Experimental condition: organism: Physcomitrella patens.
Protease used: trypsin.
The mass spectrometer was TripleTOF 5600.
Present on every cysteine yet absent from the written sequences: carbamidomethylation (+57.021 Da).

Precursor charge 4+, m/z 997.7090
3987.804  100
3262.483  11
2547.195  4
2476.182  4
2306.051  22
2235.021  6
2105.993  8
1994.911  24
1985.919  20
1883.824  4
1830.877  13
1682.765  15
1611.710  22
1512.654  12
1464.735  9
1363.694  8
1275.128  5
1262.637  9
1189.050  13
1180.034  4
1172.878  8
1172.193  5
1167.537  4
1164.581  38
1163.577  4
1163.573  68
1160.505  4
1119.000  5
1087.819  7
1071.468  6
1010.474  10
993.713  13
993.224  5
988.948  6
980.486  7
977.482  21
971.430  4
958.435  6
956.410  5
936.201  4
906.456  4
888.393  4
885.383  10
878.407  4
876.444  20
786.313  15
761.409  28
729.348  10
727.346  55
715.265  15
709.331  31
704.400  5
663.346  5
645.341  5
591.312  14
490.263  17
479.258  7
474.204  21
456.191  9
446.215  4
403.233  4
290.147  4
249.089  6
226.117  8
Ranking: unidentified
Observed mass: 3986.807 Da